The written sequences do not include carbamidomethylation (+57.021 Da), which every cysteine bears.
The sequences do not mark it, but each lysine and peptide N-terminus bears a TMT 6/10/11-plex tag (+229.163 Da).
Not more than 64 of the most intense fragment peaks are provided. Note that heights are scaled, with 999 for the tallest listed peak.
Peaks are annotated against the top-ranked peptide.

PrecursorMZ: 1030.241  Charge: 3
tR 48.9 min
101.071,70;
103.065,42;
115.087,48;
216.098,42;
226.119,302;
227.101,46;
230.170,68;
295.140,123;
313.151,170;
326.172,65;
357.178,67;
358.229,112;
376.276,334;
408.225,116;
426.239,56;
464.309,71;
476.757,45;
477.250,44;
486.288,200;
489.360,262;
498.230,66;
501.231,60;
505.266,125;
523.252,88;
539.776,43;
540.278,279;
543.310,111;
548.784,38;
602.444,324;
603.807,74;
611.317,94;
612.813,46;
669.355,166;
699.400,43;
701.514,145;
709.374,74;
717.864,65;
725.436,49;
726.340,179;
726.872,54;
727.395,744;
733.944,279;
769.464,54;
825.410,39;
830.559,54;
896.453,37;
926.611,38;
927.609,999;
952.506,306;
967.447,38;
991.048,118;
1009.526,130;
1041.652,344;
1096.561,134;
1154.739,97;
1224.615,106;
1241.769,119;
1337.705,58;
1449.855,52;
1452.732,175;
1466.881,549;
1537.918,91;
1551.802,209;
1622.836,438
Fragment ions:
| m/z | ion |
|---|---|
| 376.276 | y1 +K |
| 489.360 | y2 +L |
| 602.444 | y3 +L |
| 701.514 | y4 +V |
| 830.559 | y5 +E |
| 927.609 | y6 +P |
| 464.309 | y6^2+ |
| 1041.652 | y7 +N |
| 1154.739 | y8 +L |
| 1241.769 | y9 +S |
| 1466.881 | y11 +PQ |
| 733.944 | y11^2+ |
| 1537.918 | y12 +A |
| 769.464 | y12^2+ |
| 358.229 | b1 +Q |
| 486.288 | b2 +Q |
| 543.310 | b3 +G |
| 727.395 | b5 +PS |
| 952.506 | b7 +PQ |
| 1009.526 | b8 +G |
| 1096.561 | b9 +S |
| 1224.615 | b10 +Q |
| 1337.705 | b11 +L |
| 1452.732 | b12 +D |
| 1551.802 | b13 +V |
| 1622.836 | b14 +A |
| 1449.855 | y11-17 |
| 725.436 | y11-17^2+ |
| 699.400 | a5 |
| 216.098 | internal SQ |
| 226.119 | internal PQ |
| 227.101 | internal PE |
| 295.140 | internal SPQ-18 |
| 313.151 | internal SPQ |
| 326.172 | internal PEV |
| 357.178 | internal QLD |
| 426.239 | internal PQSL |
| 498.230 | internal PQGSQ |
| 540.278 | internal PQSLN |
| 611.317 | internal PQGSQL |
| 101.071 | imm(Q) |
| 230.170 | cleaved tag |
Hits:
1) QQGPSPQGSQLDVAPQSLNPEVLLK	0.99
Modifications: only the fixed ones; Share of listed intensity explained: 84%; Bonds covered: 21 of 24; Order not shown by the fragments: P4-S5, P6-Q7, P15-Q16

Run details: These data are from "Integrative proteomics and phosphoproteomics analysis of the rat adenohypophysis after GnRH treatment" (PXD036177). The sample analysed here came from Rattus norvegicus. Conditions of this sample: material: adenohypophysis; multiplexed conditions: negative control and GnRH (gonadorelin) treated. enzyme=trypsin. Instrument and fragmentation method: Q Exactive HF, HCD.